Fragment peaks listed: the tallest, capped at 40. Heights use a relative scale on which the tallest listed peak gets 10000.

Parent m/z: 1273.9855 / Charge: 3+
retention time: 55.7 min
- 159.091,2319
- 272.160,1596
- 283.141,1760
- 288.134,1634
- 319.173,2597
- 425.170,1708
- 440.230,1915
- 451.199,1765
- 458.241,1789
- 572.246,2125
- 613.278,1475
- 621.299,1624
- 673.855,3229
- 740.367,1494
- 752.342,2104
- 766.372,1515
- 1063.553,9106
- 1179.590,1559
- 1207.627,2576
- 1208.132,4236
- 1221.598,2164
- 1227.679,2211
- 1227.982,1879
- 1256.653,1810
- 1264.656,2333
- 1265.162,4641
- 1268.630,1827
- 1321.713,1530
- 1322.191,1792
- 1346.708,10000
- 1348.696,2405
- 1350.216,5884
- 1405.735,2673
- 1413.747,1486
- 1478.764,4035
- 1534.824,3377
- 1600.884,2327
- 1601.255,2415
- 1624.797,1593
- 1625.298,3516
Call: AVTWYMLEQGINPADTAAVLESLPSVPLSFGKDGSR (prob. 90%)
Modified residues: none; Error: +4.1 ppm; Matched intensity: 57%; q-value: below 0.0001; Observed mass: 3818.935 Da; Order not fixed by the main ion series: A1-T3, L7-E8, Q9-I11, P13-L23, P24-V26, P27-S29, F30-D33, G34-R36
Fragment matches: y3 = 319.173, y7 = 766.372, y10 = 1063.553, y13 = 1346.708, y13²⁺ = 673.855, y24²⁺ = 1207.627, y25²⁺ = 1264.656, y28²⁺ = 1413.747, y30²⁺ = 1534.824, b3 = 272.160, b4 = 458.241, b5 = 621.299, b6 = 752.342, b4-H2O = 440.230, int NPA = 283.141, int TW = 288.134, int TWY = 451.199, imm(W) = 159.091, y24²⁺+i = 1208.132, y25²⁺+i = 1265.162

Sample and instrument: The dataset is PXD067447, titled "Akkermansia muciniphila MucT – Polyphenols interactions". In terms of species, the sample is from Akkermansia muciniphila ATCC BAA-835. Sample conditions: strain: MucT (ATCC BAA-835); material: cells; medium: basal medium; treatment: vehicle control; time: 12 h. Protein digestion was performed with trypsin. MS instrument: Orbitrap Exploris 480 | fragmentation: HCD.